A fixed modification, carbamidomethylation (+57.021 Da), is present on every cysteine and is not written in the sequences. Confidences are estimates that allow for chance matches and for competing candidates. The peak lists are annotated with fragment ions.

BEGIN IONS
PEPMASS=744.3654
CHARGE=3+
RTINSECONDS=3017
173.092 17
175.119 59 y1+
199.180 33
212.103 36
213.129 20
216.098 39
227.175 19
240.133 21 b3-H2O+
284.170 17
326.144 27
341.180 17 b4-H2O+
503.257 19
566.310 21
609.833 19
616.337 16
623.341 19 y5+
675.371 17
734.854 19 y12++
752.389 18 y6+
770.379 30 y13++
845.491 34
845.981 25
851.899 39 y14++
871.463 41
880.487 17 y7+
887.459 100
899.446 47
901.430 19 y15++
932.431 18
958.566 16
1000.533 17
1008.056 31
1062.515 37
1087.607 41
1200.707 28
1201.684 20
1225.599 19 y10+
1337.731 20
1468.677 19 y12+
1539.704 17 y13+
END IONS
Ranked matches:
- ASVTAVYADQDTEKETVFTR | 0.90
Modifications: none
Theoretical neutral mass: 2230.0754 Da
Mass error: -0.4 ppm
Taxon: Dreissena polymorpha
Observed mass: 2230.074 Da
Order not shown by the fragments: A1-A5, D9-Q10, D11-E13, T16-T19

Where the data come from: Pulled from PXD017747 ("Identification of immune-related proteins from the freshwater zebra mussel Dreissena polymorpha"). The sample was obtained from Dreissena polymorpha. Protease for the digest: trypsin. Instrument: Q Exactive HF.